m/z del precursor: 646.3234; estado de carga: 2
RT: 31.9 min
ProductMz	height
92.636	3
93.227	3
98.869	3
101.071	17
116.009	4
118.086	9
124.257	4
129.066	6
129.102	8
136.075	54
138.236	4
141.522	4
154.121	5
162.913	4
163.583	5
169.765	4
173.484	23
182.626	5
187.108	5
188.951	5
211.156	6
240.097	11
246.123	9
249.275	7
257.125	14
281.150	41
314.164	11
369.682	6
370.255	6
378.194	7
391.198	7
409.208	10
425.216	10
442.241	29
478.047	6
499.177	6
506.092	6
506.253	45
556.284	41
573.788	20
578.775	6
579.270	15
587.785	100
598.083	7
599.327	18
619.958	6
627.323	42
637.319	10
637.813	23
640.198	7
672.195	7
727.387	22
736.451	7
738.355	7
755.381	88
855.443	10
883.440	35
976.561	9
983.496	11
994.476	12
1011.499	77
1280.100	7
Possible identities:
- RVADNAQQQYV 0.99
Modified residues: none | Formula: C54H86N18O19 | Matched intensity: 77% | Cleavages seen: 7 of 10 | From protein: ATP-dependent RNA helicase DDX54 (DDX54, Q8TDD1) | Position in protein: 510-520 | Residues the ladder does not order: R1-D4
Peak annotations:
101.071,immonium Q
118.086,y1
136.075,immonium Y
257.125,int(QQ)
281.150,y2
314.164,b6++
369.682,b7-NH3++
378.194,b7++
391.198,y3-H2O
409.208,y3
425.216,b4-NH3
442.241,b4
506.253,b9++
556.284,b5
578.775,b10-H2O++
579.270,b10-NH3++
587.785,b10++
599.327,a6
627.323,b6
637.319,p-H2O++
637.813,p-NH3++
727.387,a7
738.355,b7-NH3
755.381,b7
855.443,a8
883.440,b8
994.476,b9-NH3
1011.499,b9

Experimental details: The sample was sourced from Homo sapiens. Conditions of this sample: run type: fraction series; strain: SK-N-MC expressing HLA-A*02:01; material: cells; health: Ewing sarcoma; treatment: interferon gamma; dose: 100 IU/mL; time: 24 h; extract: HLA class I peptides (bb7.2 immunoprecipitation); fraction: 10. Prep note: protease digestion skipped. Acquired on Orbitrap Fusion with HCD.